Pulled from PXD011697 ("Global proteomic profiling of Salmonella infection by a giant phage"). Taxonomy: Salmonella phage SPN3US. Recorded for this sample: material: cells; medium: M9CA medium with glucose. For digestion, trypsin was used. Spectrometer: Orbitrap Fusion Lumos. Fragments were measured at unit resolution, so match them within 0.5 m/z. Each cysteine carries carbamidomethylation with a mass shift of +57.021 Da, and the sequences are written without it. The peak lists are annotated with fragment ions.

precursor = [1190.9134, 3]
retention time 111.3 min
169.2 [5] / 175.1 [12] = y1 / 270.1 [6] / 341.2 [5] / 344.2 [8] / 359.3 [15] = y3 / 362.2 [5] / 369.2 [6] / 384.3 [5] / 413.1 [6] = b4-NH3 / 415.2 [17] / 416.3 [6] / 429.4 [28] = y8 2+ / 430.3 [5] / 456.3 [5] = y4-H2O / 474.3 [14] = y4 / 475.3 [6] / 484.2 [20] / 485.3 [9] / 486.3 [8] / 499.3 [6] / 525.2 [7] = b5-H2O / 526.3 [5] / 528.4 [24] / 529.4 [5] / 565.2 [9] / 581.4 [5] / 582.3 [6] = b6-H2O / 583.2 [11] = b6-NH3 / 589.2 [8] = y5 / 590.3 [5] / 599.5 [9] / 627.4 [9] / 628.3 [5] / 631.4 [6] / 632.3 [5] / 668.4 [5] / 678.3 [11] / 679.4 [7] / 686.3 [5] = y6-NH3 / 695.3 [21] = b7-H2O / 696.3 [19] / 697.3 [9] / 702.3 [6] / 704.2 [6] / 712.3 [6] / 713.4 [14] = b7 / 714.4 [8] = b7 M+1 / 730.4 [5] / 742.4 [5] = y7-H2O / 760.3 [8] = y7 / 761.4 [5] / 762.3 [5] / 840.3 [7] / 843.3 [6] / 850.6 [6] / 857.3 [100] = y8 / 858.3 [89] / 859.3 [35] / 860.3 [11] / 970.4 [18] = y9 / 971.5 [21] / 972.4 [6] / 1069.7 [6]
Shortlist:
1. EAN[Deamidated]NLGIPVFAIVDTNSDPDGVDFVIPGNDDAIR (prob. 0.25)
2. EANN[Deamidated]LGIPVFAIVDTNSDPDGVDFVIPGNDDAIR (prob. 0.15)
Localization is not certain.
Precursor neutral mass: 3569.718 Da